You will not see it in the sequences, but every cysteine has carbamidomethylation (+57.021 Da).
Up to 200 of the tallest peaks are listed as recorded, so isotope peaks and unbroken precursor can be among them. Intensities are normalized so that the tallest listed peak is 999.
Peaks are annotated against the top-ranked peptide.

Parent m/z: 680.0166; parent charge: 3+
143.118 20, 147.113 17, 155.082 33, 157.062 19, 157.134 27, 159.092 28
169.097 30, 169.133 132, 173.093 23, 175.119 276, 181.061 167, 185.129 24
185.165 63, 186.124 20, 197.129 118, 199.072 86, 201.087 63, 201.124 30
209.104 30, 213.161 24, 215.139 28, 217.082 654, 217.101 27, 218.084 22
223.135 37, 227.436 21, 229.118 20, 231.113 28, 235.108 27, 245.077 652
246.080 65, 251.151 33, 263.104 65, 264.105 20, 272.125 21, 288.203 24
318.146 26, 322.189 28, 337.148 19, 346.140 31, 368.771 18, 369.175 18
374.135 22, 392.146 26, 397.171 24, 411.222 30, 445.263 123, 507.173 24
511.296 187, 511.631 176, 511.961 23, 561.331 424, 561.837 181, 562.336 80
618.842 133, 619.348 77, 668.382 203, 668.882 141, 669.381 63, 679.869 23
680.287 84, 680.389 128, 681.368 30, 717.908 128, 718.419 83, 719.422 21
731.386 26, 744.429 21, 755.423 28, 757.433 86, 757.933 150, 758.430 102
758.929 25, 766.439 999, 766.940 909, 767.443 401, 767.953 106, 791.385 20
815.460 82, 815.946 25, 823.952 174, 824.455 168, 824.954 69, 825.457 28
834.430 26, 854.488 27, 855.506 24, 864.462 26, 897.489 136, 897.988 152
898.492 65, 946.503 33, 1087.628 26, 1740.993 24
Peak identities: 175.119 (y1+); 445.263 (y3+); 223.135 (y3++); 561.331 (y9++); 618.842 (y10++); 668.382 (y11++); 717.908 (y12++); 766.439 (y13++); 823.952 (y14++); 897.489 (y15++); 245.077 (b2+); 392.146 (b3+); 507.173 (b4+); 755.423 (y6-NH3+); 854.488 (y7-NH3+); 757.433 (y13-H2O++); 757.933 (y13-NH3++); 374.135 (b3-H2O+); 217.082 (a2+); 169.133 (internal PV-CO); 185.165 (internal LV-CO); 197.129 (internal PV); 213.161 (internal LV); 235.108 (internal FD-CO); 251.151 (internal HL); 263.104 (internal FD); 411.222 (internal DPVV); 218.084 (a2+ M+1); 246.080 (b2+ M+1); 264.105 (internal FD M+1); 561.837 (y9++ M+1); 562.336 (y9++ M+2); 619.348 (y10++ M+1); 668.882 (y11++ M+1); 669.381 (y11++ M+2); 758.430 (y13-NH3++ M+1); 758.929 (y13-NH3++ M+2); 766.940 (y13++ M+1); 767.443 (y13++ M+2); 824.455 (y14++ M+1); 824.954 (y14++ M+2); 825.457 (y14++ M+3); 897.988 (y15++ M+1); 898.492 (y15++ M+2)
Best candidate: DEFDPVVDHLVLVDNRR, 99%
Share of listed intensity explained: 77%
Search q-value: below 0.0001
Taxon: Paracoccus denitrificans
Order not shown by the fragments: D1-E2, H9-D14, N15-R16

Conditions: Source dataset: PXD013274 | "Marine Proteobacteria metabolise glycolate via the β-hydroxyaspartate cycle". Sampled organism(s): Paracoccus denitrificans PD1222. Experimental condition: strain: PD1222; material: cells; time: mid-exponential phase; extract: SDS lysate, tryptic peptides (SP3). Proteins were proteolysed with trypsin. The instrument used was Q Exactive.